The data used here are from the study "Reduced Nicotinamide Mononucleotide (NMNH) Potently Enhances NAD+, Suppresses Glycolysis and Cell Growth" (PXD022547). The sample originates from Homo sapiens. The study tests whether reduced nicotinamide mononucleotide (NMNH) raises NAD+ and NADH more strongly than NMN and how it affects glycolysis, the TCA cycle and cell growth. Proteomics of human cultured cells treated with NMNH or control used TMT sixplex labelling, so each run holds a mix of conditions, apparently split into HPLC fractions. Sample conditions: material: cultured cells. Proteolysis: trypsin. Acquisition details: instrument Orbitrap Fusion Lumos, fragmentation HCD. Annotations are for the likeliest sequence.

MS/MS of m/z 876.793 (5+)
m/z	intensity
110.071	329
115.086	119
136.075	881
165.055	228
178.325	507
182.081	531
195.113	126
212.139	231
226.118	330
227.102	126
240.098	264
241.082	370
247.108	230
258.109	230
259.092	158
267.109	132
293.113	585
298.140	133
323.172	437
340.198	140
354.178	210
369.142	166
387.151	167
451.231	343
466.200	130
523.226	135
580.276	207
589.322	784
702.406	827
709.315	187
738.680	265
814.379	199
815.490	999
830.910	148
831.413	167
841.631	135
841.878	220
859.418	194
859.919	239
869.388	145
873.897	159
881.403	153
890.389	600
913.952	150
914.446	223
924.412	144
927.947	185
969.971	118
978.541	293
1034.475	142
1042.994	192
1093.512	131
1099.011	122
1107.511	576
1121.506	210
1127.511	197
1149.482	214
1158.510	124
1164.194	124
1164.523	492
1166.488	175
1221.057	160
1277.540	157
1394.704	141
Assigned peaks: y1 +Y at 182.08 | y7 at 890.39 | b3 +[+229.1629]-LMD at 589.32 | b4 +I at 702.41 | b5 +L at 815.49 | b10 at 1394.70 | b12(2+) +HE at 830.91 | b13(2+) +G at 859.42 | b14(2+) +H at 927.95 | b16(2+) +TE at 1042.99 | b17(2+) +E at 1107.51 | b17(3+) at 738.68 | b27(3+) at 1121.51 | b28(3+) +Q at 1164.19 | y2-H2O at 293.11 | internal PP at 195.11 | internal QP at 226.12 | internal EP at 227.10 | internal EQ-H2O at 240.10 | internal EE-H2O at 241.08 | internal EQ at 258.11 | internal EE at 259.09 | internal EH at 267.11 | internal PEA at 298.14 | internal QPP at 323.17 | internal QQP at 354.18 | internal EEQ-H2O at 369.14 | internal EEQ at 387.15 | internal QQPP at 451.23 | internal HEQQ at 523.23 | internal PPQQE at 580.28 | internal PPQQEE at 709.32 | Imm-H at 110.07 | Imm-Y at 136.08 | b12(2+) 13C at 831.41 | b13(2+) 13C at 859.92 | b28(3+) 13C at 1164.52
Plausible peptides:
#1 [+229.1629]-LMDILYASEEHEGHTEEPEAEEQAHEQQPPQQEEY	highly likely
Modifications: a TMT 6/10/11-plex tag on the N-terminus | Formula: C184[13C]4H276N47[15N]O71S | Calculated monoisotopic mass: 4378.9287 Da | Backbone bonds with an ion: 12 of 34 | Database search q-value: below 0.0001 | Taxon: Homo sapiens